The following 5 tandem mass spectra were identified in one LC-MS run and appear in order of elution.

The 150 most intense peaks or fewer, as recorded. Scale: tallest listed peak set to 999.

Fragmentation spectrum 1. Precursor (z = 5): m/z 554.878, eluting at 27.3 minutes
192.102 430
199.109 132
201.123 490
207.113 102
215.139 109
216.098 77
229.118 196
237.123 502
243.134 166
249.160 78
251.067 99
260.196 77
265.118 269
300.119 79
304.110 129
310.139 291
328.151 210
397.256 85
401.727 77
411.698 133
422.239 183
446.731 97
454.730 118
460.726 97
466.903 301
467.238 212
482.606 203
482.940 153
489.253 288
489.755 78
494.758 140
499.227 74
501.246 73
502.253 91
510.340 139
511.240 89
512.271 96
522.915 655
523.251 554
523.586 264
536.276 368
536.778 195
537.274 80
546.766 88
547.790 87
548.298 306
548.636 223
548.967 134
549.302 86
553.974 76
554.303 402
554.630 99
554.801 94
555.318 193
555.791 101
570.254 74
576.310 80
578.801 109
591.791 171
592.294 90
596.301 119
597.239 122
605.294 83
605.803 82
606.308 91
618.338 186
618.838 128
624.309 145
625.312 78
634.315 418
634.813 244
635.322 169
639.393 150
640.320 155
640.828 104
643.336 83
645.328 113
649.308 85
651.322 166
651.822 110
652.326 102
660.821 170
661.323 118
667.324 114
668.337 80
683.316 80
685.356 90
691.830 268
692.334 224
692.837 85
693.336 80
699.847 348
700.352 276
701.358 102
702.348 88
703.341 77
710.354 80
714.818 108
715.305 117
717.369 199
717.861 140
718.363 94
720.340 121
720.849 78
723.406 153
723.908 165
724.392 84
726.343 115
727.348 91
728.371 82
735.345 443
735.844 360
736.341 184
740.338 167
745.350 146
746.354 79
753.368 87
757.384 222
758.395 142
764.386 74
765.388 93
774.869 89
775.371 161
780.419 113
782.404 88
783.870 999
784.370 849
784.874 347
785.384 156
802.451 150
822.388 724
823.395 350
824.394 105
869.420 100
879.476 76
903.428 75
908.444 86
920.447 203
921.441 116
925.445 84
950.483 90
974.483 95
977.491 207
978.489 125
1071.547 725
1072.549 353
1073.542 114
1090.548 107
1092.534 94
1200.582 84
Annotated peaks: 501.25 is y3 +YRY, 822.39 is y6 +PSH, 411.70 is y6²⁺, 950.48 is y7 +K, 634.32 is y10²⁺ +GPY, 691.83 is y11²⁺ +D, 735.35 is y12²⁺ +S, 783.87 is y13²⁺ +P, 522.92 is y13³⁺, 201.12 is b2 +LS, 643.34 is b6, 757.38 is b7 +N, 920.45 is b8 +Y, 460.73 is b8²⁺, 1090.55 is b10 +LG, 683.32 is y11-NH3²⁺, 726.34 is y12-H2O²⁺, 774.87 is y13-H2O²⁺, 903.43 is b8-NH3, 685.36 is b13-H2O²⁺, 300.12 is internal PSD, 502.25 is y3 isotope, 523.25 is y13³⁺ isotope, 523.59 is y13³⁺ 2nd isotope, 634.81 is y10²⁺ isotope, 692.33 is y11²⁺ isotope, 692.84 is y11²⁺ 2nd isotope, 693.34 is y11²⁺ 3rd isotope, 735.84 is y12²⁺ isotope, 736.34 is y12²⁺ 2nd isotope, 775.37 is y13-H2O²⁺ isotope, 784.37 is y13²⁺ isotope, 784.87 is y13²⁺ 2nd isotope, 823.40 is y6 isotope, 824.39 is y6 2nd isotope
Suggested sequence: LSDKQANYLGIPSDGPYKPSHYRY via the M+1 peak (0.90)
Cleavages seen: 12 of 23
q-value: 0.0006
Neutral mass: 2769.354 Da (M+1 peak)

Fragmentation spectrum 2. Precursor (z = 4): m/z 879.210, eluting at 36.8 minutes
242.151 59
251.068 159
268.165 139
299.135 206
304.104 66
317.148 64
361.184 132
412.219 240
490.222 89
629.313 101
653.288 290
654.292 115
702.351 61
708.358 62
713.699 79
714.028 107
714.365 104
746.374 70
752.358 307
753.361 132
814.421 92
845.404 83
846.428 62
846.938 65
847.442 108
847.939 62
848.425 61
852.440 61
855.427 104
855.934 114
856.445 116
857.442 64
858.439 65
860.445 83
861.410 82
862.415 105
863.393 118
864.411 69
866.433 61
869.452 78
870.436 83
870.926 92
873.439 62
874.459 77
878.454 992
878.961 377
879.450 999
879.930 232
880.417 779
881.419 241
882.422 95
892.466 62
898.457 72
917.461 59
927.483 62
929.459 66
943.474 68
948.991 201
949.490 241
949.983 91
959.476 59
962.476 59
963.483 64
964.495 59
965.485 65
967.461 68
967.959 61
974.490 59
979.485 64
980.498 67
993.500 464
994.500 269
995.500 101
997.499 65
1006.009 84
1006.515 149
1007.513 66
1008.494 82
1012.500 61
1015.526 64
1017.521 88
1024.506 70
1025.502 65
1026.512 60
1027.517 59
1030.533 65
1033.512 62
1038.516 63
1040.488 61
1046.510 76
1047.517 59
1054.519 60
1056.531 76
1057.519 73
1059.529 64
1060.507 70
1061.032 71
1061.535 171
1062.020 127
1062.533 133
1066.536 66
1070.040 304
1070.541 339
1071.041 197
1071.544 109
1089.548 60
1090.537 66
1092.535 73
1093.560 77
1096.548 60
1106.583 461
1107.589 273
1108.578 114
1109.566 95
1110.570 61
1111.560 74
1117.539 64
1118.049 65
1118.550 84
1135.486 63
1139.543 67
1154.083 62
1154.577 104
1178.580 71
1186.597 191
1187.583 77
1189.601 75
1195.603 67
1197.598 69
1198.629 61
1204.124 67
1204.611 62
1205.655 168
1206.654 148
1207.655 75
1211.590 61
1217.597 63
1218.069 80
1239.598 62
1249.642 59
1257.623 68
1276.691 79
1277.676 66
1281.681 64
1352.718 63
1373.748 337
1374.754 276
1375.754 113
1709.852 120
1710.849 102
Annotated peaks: 361.18 is y3 +GER, 490.22 is y4 +E, 653.29 is y5 +Y, 752.36 is y6 +V, 993.50 is y8 +IQ, 1106.58 is y9 +L, 1205.66 is y10 +V, 1276.69 is y11 +A, 1373.75 is y12 +P, 1033.51 is y18²⁺, 317.15 is b3 +NTT, 948.99 is b17²⁺, 1006.01 is b18²⁺ +N, 1070.04 is b19²⁺ +Q, 713.70 is b19³⁺, 1154.08 is b21²⁺ +PA, 862.42 is y7-H2O, 863.39 is y7-NH3, 1089.55 is y9-NH3, 1024.51 is y18-H2O²⁺, 299.14 is b3-H2O, 412.22 is b4-H2O, 847.44 is b15-NH3²⁺, 997.50 is b18-NH3²⁺, 1061.03 is b19-H2O²⁺, 1061.54 is b19-NH3²⁺, 1109.57 is b20-H2O²⁺, 874.46 is precursor-NH3⁴⁺, 242.15 is internal IQ, 268.17 is internal PAV, 654.29 is y5 isotope, 714.03 is b19³⁺ isotope, 714.37 is b19³⁺ 2nd isotope, 753.36 is y6 isotope, 847.94 is b15-NH3²⁺ isotope, 949.49 is b17²⁺ isotope, 949.98 is b17²⁺ 2nd isotope, 994.50 is y8 isotope, 995.50 is y8 2nd isotope, 1006.52 is b18²⁺ isotope, 1070.54 is b19²⁺ isotope, 1071.04 is b19²⁺ 2nd isotope, 1071.54 is b19²⁺ 3rd isotope, 1107.59 is y9 isotope, 1154.58 is b21²⁺ isotope, 1206.65 is y10 isotope, 1207.66 is y10 2nd isotope, 1374.75 is y12 isotope, 1375.75 is y12 2nd isotope
Suggested sequence: NTTIPTKKSQVFTTYADNQPAVLIQVYEGER via the M+2 peak (0.90)
Cleavages seen: 13 of 30
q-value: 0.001
Neutral mass: 3512.811 Da (M+2 peak)

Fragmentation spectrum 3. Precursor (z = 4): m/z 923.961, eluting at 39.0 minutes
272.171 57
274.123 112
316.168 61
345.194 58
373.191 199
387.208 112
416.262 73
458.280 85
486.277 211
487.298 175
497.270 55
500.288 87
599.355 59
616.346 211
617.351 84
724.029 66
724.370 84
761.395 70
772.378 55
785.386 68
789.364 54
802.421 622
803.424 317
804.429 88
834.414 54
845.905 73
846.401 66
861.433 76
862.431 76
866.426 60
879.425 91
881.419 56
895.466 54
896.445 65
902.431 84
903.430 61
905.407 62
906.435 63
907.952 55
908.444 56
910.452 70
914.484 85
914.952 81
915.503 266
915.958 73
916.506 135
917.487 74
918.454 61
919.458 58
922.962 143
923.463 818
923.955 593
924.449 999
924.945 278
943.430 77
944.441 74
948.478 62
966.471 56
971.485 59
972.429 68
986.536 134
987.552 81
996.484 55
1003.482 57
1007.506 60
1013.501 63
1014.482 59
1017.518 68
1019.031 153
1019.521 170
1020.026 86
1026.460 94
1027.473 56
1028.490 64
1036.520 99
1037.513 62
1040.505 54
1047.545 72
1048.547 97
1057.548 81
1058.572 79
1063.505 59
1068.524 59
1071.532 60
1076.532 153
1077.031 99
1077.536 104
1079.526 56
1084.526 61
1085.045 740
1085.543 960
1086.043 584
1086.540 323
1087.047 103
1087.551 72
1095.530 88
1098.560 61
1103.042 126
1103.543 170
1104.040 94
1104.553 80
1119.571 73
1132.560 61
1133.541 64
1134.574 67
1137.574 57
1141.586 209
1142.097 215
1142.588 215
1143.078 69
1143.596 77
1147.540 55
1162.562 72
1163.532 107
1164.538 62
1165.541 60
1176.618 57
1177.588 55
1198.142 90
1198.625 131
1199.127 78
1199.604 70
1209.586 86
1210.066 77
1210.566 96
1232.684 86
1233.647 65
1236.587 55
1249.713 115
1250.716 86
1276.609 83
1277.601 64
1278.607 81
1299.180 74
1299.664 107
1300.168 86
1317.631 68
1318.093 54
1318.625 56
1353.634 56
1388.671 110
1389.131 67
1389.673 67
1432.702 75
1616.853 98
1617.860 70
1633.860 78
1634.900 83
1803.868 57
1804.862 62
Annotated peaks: 416.26 is y3 +IQR, 487.30 is y4 +A, 616.35 is y5 +E, 802.42 is y6 +W, 915.50 is y7 +I, 986.54 is y8 +A, 1388.67 is y12, 948.48 is b8, 1047.55 is b9 +V, 1162.56 is b10 +D, 789.36 is b14²⁺, 845.91 is b15²⁺ +I, 1803.87 is b16 +I, 902.43 is b16²⁺, 966.47 is b17²⁺ +K, 1103.04 is b20²⁺ +TGD, 1068.52 is b29³⁺, 785.39 is y6-NH3, 1048.55 is y19-NH3²⁺, 1036.52 is b19-H2O²⁺, 1134.57 is a10, 617.35 is y5 isotope, 803.42 is y6 isotope, 804.43 is y6 2nd isotope, 846.40 is b15²⁺ isotope, 916.51 is y7 isotope, 1103.54 is b20²⁺ isotope, 1104.04 is b20²⁺ 2nd isotope, 1389.67 is y12 isotope, 1804.86 is b16 isotope
Suggested sequence: TITETM(ox)RVVDDEGNIIKTGDPDTDAAIWEAIQR via the M+3 peak (0.90)
Cleavages seen: 15 of 32
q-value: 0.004
Neutral mass: 3691.815 Da (M+3 peak)

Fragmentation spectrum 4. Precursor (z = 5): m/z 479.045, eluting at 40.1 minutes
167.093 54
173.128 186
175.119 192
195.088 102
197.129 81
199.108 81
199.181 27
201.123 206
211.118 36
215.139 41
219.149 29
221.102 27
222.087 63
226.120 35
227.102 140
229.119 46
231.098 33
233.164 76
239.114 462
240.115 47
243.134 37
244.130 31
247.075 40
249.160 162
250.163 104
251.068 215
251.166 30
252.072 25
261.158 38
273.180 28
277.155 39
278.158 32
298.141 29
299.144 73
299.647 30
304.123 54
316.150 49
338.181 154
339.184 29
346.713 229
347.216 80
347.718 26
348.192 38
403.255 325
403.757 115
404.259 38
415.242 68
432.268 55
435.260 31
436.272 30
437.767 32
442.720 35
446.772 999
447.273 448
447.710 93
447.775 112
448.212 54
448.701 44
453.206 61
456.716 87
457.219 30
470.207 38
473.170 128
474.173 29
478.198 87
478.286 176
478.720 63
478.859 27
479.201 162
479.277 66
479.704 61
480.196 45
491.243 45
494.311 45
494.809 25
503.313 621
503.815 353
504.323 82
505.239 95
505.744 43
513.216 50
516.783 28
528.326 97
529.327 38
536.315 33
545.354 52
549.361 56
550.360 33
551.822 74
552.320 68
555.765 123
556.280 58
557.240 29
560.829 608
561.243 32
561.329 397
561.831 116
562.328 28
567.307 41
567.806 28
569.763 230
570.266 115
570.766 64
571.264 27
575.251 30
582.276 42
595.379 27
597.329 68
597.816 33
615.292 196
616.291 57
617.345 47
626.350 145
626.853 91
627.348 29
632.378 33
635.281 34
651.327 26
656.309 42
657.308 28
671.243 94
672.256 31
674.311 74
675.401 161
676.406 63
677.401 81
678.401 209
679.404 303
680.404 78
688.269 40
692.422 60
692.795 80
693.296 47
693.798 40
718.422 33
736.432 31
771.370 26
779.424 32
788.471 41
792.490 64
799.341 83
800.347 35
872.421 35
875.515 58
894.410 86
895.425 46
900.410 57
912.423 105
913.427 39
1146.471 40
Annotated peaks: 175.12 is y1 +R, 432.27 is y3 +TR, 545.35 is y4 +I, 273.18 is y4²⁺, 692.42 is y5 +F, 346.71 is y5²⁺, 403.26 is y6²⁺ +L, 446.77 is y7²⁺ +S, 503.31 is y8²⁺ +L, 560.83 is y9²⁺ +D, 626.35 is y10²⁺ +M, 239.11 is b2 +TH, 338.18 is b3 +V, 453.21 is b4 +D, 671.24 is b6 +CD, 799.34 is b7 +K, 912.42 is b8 +L, 456.72 is b8²⁺, 505.24 is b9²⁺ +P, 569.76 is b10²⁺ +E, 635.28 is b11²⁺ +M, 692.80 is b12²⁺ +D, 415.24 is y3-NH3, 528.33 is y4-NH3, 675.40 is y5-NH3, 788.47 is y6-NH3, 875.52 is y7-NH3, 437.77 is y7-H2O²⁺, 494.31 is y8-H2O²⁺, 551.82 is y9-H2O²⁺, 617.35 is y10-H2O²⁺, 221.10 is b2-H2O, 894.41 is b8-H2O, 447.71 is b8-H2O²⁺, 561.24 is b10-NH3²⁺, 211.12 is a2, 173.13 is internal LS-CO, 197.13 is internal IT-H2O, 199.11 is internal PE-CO, 201.12 is internal LS, 215.14 is internal IT, 227.10 is internal PE, 229.12 is internal DL, 233.16 is internal LF-CO, 244.13 is internal DK, 247.08 is internal MD, 261.16 is internal LF, 298.14 is internal DLS-H2O, 316.15 is internal DLS, 348.19 is internal SLF, 473.17 is internal PEMD, 240.12 is b2 isotope, 339.18 is b3 isotope, 347.22 is y5²⁺ isotope, 347.72 is y5²⁺ 2nd isotope, 403.76 is y6²⁺ isotope, 404.26 is y6²⁺ 2nd isotope, 447.27 is y7²⁺ isotope, 447.78 is y7²⁺ 2nd isotope, 448.21 is b8-H2O²⁺ isotope, 457.22 is b8²⁺ isotope, 474.17 is internal PEMD isotope, 494.81 is y8-H2O²⁺ isotope, 503.82 is y8²⁺ isotope, 505.74 is b9²⁺ isotope, 529.33 is y4-NH3 isotope, 552.32 is y9-H2O²⁺ isotope, 561.33 is y9²⁺ isotope, 561.83 is y9²⁺ 2nd isotope, 562.33 is y9²⁺ 3rd isotope, 570.27 is b10²⁺ isotope, 570.77 is b10²⁺ 2nd isotope, 571.26 is b10²⁺ 3rd isotope, 626.85 is y10²⁺ isotope, 676.41 is y5-NH3 isotope, 693.30 is b12²⁺ isotope, 693.80 is b12²⁺ 2nd isotope, 800.35 is b7 isotope, 913.43 is b8 isotope
Suggested sequence: THVDCDKLPEMDLSLFITRR via the M+2 peak (0.90)
Protein: Peroxidase (PMEA_00003783, A0AAU9WDK4)
Neutral mass: 2390.189 Da (M+2 peak)

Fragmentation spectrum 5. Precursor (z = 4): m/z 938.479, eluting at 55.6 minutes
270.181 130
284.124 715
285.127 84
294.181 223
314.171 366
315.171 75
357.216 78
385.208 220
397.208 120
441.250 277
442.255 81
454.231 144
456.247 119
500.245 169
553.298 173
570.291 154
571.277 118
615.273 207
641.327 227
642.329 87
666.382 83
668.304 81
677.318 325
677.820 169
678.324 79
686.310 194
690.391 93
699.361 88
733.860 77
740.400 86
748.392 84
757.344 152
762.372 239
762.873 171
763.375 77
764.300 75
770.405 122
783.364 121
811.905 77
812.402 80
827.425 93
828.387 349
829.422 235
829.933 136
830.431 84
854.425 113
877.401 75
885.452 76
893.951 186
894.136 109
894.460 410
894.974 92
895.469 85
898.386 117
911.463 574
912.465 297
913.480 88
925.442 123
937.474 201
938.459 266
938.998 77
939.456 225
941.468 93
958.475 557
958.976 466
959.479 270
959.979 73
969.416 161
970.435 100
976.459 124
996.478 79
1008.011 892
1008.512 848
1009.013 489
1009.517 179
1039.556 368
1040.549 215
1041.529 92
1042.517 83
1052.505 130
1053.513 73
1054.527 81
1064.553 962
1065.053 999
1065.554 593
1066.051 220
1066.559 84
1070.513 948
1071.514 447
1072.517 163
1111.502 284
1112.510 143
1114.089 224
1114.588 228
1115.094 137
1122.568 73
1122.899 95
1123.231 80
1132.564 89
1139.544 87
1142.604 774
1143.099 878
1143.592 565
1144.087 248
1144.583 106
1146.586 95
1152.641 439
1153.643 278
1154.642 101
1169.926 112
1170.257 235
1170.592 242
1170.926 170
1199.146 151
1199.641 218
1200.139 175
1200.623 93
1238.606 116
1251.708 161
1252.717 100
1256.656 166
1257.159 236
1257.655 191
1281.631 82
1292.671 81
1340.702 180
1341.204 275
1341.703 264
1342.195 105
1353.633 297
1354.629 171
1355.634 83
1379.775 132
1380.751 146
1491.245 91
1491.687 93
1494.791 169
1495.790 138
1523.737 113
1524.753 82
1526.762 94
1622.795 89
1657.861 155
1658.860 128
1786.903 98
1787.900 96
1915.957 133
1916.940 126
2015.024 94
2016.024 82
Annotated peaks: 294.18 is y2 +FK, 441.25 is y3 +F, 570.29 is y4 +E, 641.33 is y5 +A, 740.40 is y6 +V, 911.46 is y8 +GN, 1039.56 is y9 +K, 1152.64 is y10 +L, 1251.71 is y11 +V, 1379.78 is y12 +Q, 690.39 is y12²⁺, 1494.79 is y13 +D, 1657.86 is y14 +Y, 553.30 is y14³⁺, 1786.90 is y15 +E, 893.95 is y15²⁺, 1915.96 is y16 +E, 958.48 is y16²⁺, 2015.02 is y17 +V, 1008.01 is y17²⁺, 1064.55 is y18²⁺ +I, 1114.09 is y19²⁺ +V, 1142.60 is y20²⁺ +G, 1199.15 is y21²⁺ +L, 1256.66 is y22²⁺ +D, 1340.70 is y24²⁺ +PA, 894.14 is y24³⁺, 1122.57 is y32³⁺, 1169.93 is y34³⁺ +AA, 314.17 is b3 +LEA, 385.21 is b4 +A, 456.25 is b5 +A, 571.28 is b6 +D, 699.36 is b7 +K, 770.41 is b8 +A, 827.43 is b9 +G, 941.47 is b11 +GG, 1070.51 is b12 +E, 1238.61 is b14 +PA, 1353.63 is b15 +D, 677.32 is b15²⁺, 733.86 is b16²⁺ +L, 1523.74 is b17 +G, 762.37 is b17²⁺, 1622.80 is b18 +V, 811.91 is b18²⁺, 885.45 is y15-NH3²⁺, 1052.51 is b12-H2O, 357.22 is a4, 913.48 is a11, 1042.52 is a12, 270.18 is internal LGV, 284.12 is internal GEP, 397.21 is internal PADL, 454.23 is internal PADLG, 285.13 is internal GEP isotope, 442.26 is y3 isotope, 642.33 is y5 isotope, 677.82 is b15²⁺ isotope, 678.32 is b15²⁺ 2nd isotope, 762.87 is b17²⁺ isotope, 763.38 is b17²⁺ 2nd isotope, 812.40 is b18²⁺ isotope, 894.46 is y15²⁺ isotope, 912.47 is y8 isotope, 958.98 is y16²⁺ isotope, 959.48 is y16²⁺ 2nd isotope, 959.98 is y16²⁺ 3rd isotope, 1008.51 is y17²⁺ isotope, 1009.01 is y17²⁺ 2nd isotope, 1009.52 is y17²⁺ 3rd isotope, 1053.51 is b12-H2O isotope, 1065.05 is y18²⁺ isotope, 1065.55 is y18²⁺ 2nd isotope, 1066.05 is y18²⁺ 3rd isotope, 1071.51 is b12 isotope, 1072.52 is b12 2nd isotope, 1114.59 is y19²⁺ isotope, 1115.09 is y19²⁺ 2nd isotope, 1122.90 is y32³⁺ isotope, 1123.23 is y32³⁺ 2nd isotope, 1143.10 is y20²⁺ isotope, 1143.59 is y20²⁺ 2nd isotope, 1144.09 is y20²⁺ 3rd isotope, 1153.64 is y10 isotope, 1154.64 is y10 2nd isotope, 1170.26 is y34³⁺ isotope, 1170.59 is y34³⁺ 2nd isotope, 1170.93 is y34³⁺ 3rd isotope, 1199.64 is y21²⁺ isotope, 1200.14 is y21²⁺ 2nd isotope, 1252.72 is y11 isotope, 1257.16 is y22²⁺ isotope, 1257.66 is y22²⁺ 2nd isotope, 1341.20 is y24²⁺ isotope, 1341.70 is y24²⁺ 2nd isotope, 1342.20 is y24²⁺ 3rd isotope, 1354.63 is b15 isotope, 1355.63 is b15 2nd isotope, 1495.79 is y13 isotope, 1524.75 is b17 isotope, 1658.86 is y14 isotope, 1787.90 is y15 isotope, 2016.02 is y17 isotope
Suggested sequence: LEAAADKAGGGEPADLGVIVEEYDQVLKGNVAEFFK via the M+1 peak (0.99)
Cleavages seen: 30 of 35
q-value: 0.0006
Protein: Adenylyl cyclase-associated protein (pdam_00015675, A0A3M6TZD8)
Neutral mass: 3749.887 Da (M+1 peak)

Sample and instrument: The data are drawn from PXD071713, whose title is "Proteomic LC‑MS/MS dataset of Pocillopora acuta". Sample species: Pocillopora acuta. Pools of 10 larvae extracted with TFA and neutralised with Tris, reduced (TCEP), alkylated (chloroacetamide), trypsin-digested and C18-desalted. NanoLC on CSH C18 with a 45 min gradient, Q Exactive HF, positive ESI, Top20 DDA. Conditions of this sample: material: whole larvae (pool of 10); time: planula larva. Enzyme: trypsin. Run on Q Exactive HF, fragmented with HCD.